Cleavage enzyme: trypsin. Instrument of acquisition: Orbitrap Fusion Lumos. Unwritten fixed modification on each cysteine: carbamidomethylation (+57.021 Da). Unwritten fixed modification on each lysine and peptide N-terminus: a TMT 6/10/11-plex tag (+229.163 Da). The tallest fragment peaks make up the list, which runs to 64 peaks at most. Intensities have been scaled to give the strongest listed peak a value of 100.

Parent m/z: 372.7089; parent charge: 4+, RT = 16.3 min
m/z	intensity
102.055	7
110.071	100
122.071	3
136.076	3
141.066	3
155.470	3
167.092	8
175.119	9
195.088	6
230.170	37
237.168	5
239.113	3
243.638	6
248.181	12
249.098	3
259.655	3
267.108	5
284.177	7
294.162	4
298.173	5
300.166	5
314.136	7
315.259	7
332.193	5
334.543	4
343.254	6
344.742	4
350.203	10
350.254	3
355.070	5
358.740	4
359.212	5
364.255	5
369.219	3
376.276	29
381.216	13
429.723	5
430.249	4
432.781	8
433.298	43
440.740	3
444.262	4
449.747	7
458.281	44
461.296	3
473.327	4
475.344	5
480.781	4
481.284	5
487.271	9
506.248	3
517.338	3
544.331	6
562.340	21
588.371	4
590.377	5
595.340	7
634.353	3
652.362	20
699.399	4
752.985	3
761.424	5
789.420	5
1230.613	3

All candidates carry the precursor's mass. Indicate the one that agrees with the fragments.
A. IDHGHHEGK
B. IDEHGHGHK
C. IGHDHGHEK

Candidate A, IDHGHHEGK.

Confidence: 99%
Fragment assignments:
102.055 → immonium E
110.071 → immonium H
167.092 → HG-CO internal
195.088 → HG internal
230.170 → intact tag
239.113 → HE-CO internal
249.098 → HE-H2O internal
267.108 → HE internal
298.173 → b3^2
315.259 → a1
343.254 → b1
350.203 → y4^2
376.276 → y1
433.298 → y2
458.281 → b2
544.331 → y3-H2O
562.340 → y3
595.340 → b3
634.353 → b4-H2O
652.362 → b4
699.399 → y4
761.424 → a5
789.420 → b5